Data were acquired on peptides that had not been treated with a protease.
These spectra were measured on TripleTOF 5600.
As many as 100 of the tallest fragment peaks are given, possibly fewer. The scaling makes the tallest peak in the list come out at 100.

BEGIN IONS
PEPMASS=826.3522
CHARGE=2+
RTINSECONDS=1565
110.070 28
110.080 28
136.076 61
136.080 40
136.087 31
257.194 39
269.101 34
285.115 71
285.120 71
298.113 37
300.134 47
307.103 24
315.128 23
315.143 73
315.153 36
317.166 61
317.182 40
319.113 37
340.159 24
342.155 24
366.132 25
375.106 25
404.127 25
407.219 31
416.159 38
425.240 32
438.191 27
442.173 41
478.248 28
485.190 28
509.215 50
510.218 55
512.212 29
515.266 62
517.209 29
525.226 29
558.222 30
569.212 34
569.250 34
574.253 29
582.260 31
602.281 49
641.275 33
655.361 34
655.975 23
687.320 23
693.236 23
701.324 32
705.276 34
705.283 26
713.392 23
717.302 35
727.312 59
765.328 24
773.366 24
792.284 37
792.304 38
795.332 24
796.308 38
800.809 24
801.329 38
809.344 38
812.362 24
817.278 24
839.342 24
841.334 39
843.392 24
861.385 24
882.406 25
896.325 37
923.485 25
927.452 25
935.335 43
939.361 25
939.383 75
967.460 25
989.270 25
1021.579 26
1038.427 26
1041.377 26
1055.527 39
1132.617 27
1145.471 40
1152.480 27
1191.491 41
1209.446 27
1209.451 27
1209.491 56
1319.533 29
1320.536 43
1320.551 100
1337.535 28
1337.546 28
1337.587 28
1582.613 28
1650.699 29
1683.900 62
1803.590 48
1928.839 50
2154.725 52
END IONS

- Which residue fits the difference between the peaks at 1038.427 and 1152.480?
  The match is asparagine (N): gap 114.053, residue mass 114.043.

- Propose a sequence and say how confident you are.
    WQQGNVFSCSVMHE (confidence 99%)

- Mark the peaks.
  b2 = 315.143; y2 = 285.120; y11 = 1209.491; y12-NH3 = 1320.536; y11-H2O = 1191.491; y3 = 416.159; y7 = 792.304; b2-NH3 = 298.113; y6 = 705.276; y12-H2O = 1319.533; y12 = 1337.546; immonium H = 110.070; y10 = 1152.480; y9 = 1038.427; y8 = 939.361; b7-NH3 = 843.392